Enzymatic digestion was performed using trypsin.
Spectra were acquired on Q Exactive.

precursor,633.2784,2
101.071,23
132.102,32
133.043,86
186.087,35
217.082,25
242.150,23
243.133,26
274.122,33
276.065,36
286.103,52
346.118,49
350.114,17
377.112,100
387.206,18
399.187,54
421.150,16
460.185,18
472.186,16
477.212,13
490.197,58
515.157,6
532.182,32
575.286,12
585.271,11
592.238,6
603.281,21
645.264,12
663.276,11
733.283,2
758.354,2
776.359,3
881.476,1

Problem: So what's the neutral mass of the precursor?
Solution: Take the m/z, subtract 1.00728, multiply what remains by 2, and you get 1264.542 Da.

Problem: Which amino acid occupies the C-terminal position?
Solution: Leucine or isoleucine (L/I)

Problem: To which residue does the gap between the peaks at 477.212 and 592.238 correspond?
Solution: Difference 115.026, in line with aspartate (D) (residue mass 115.027).

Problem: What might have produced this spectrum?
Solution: SEC[Carbamidomethyl]LIADC[Carbamidomethyl]GQL (prob. 99%)

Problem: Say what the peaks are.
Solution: 132.102 (y1+), 477.212 (y4+), 592.238 (y5+), 663.276 (y6+), 776.359 (y7+), 217.082 (b2+), 377.112 (b3+), 490.197 (b4+), 603.281 (b5+), 242.150 (y2-H2O+), 243.133 (y2-NH3+), 460.185 (y4-NH3+), 645.264 (y6-H2O+), 758.354 (y7-H2O+), 472.186 (b4-H2O+), 585.271 (b5-H2O+), 575.286 (a5+), 186.087 (internal-GQ), 274.122 (internal-C[Carbamidomethyl]L), 276.065 (internal-DC[Carbamidomethyl]), 346.118 (internal-C[Carbamidomethyl]GQ), 387.206 (internal-C[Carbamidomethyl]LI), 101.071 (immonium Q), 133.043 (immonium C(cam))

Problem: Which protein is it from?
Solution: Peptidyl-prolyl cis-trans isomerase 7 (cyn-7, P52015), residues 161 to 171.